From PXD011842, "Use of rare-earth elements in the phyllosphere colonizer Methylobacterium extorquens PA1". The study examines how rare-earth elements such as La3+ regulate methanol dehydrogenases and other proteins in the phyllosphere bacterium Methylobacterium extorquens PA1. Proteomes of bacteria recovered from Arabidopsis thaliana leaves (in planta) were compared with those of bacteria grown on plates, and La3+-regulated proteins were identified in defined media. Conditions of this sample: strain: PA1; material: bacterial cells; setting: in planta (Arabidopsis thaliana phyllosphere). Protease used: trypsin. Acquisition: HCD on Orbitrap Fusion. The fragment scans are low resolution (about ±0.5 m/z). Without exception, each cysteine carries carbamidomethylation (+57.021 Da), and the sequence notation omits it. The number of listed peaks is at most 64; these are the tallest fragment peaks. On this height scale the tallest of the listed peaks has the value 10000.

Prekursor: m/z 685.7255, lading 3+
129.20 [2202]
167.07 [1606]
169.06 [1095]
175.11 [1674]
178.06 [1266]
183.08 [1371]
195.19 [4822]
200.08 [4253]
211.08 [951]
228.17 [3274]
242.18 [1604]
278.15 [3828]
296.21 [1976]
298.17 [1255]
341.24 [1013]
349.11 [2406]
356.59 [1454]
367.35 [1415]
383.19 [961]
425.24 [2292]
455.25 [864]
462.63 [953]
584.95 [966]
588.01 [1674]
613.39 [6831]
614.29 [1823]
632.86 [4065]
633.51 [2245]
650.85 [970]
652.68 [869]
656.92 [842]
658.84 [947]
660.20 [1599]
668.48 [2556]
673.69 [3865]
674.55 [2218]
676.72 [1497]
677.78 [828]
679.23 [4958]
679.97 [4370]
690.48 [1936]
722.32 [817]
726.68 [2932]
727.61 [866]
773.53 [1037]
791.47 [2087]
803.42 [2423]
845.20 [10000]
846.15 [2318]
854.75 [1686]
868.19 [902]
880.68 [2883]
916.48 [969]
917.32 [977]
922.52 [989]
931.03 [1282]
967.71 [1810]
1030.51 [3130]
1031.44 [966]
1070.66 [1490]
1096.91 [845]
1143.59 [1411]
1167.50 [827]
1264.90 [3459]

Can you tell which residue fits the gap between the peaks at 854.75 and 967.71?
Gap: 112.96 | Match: leucine or isoleucine (L/I) | Residue mass: 113.08

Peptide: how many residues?
19 amino acid residues.

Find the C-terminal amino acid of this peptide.
The residue is arginine (R).

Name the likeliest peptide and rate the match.
GHTAPLVDPAELKLPLLDR - high

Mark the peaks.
{"y15(2+)": 845.20, "y5": 613.39, "b2": 195.19, "parent-18(3+)": 679.97, "y11(2+)": 632.86, "b3-18": 278.15, "y11": 1264.90, "y16(2+)": 880.68, "b8": 791.47, "b3": 296.21, "y12(2+)": 690.48, "y5+i": 614.29, "y8": 967.71, "y7": 854.75, "y1": 175.11, "a2": 167.07, "b4": 367.35, "y17(2+)": 931.03, "b8-18": 773.53, "b14(2+)": 722.32}

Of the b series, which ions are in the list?
b2, b3, b4, b8 and b14.

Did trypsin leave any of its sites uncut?
1, after K13.

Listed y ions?
y1, y5, y7, y8, y11, y12, y15, y16 and y17.